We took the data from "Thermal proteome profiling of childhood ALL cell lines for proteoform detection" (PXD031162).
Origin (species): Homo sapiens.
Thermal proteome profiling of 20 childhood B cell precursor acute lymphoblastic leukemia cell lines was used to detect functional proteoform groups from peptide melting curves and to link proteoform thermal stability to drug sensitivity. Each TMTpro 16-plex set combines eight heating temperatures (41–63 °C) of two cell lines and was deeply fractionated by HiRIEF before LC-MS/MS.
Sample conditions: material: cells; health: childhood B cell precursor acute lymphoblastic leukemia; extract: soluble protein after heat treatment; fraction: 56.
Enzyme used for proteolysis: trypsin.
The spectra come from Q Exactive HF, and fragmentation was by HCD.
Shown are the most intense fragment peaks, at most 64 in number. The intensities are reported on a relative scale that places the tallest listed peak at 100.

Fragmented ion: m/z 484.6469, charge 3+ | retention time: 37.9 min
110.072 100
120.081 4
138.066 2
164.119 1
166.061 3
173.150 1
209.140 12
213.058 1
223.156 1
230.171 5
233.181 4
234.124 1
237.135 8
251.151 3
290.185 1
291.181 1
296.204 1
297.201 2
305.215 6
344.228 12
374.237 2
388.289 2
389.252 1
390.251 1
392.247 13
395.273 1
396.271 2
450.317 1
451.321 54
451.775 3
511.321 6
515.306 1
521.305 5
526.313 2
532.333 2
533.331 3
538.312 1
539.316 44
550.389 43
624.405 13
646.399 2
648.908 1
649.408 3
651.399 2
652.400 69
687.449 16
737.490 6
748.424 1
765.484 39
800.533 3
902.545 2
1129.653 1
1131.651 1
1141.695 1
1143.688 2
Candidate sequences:
  [TMTpro]-SFLIHVK[TMTpro] [99%]
Chemical formula: C57[13C]14H116N12[15N]4O15
Precursor mass error: +2.2 ppm
Bonds covered: 6 of 6
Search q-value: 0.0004
Source protein: Dual E2 ubiquitin-conjugating enzyme/E3 ubiquitin-protein ligase BIRC6 (BIRC6, Q9NR09)
Residues: 1219-1225
Stretches of unproven order: none
Assignments:
immonium H 110.07
immonium F 120.08
int(HV-CO) 209.14
int(IH-CO) 223.16
int(HV) 237.14
int(IH) 251.15
cleaved tag 305.22
y(3)++ 344.23
b(1) 392.25
y(1) 451.32
b(5)++ 451.78
a(2) 511.32
b(2)-H2O 521.31
b(2) 539.32
y(2) 550.39
a(3) 624.41
b(3) 652.40
y(3) 687.45
a(4) 737.49
b(4) 765.48
y(4) 800.53
b(5) 902.55